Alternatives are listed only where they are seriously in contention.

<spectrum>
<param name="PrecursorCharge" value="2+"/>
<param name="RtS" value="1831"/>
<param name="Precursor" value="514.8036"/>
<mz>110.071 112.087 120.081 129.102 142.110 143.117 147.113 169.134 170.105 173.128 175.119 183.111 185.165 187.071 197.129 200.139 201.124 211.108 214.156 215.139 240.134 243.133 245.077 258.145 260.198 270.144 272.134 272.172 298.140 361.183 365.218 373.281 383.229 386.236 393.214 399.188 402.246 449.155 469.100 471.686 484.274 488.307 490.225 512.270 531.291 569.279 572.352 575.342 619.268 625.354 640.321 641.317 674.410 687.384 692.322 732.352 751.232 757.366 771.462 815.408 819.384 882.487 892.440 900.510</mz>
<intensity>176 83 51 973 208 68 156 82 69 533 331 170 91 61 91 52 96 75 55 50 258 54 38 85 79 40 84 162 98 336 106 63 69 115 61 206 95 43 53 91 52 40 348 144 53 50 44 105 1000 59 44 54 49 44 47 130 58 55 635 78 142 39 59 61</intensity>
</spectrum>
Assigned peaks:
147.113: y1+ +K
260.198: y2+ +L
373.281: y3+ +I
488.307: y4+ +D
575.342: y5+ +S
674.410: y6+ +V
771.462: y7+ +P
386.236: y7++
900.510: y8+ +E
258.145: b2+ +KE
882.487: b8+
129.102: y1-H2O+
240.134: b2-H2O+
Candidate: KEPVSDILK 99%
PTMs: none
Elemental formula: C46H81N11O15
Calculated monoisotopic mass: 1027.5914 Da
Error: +1.2 ppm
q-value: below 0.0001
Species: Homo sapiens
Neutral mass: 1027.593 Da
Residues the ladder does not order: none

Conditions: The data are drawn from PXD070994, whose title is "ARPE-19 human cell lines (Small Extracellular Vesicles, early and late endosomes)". The sample was sourced from Homo sapiens. Proteolysis: trypsin. Spectra were acquired on Q Exactive HF.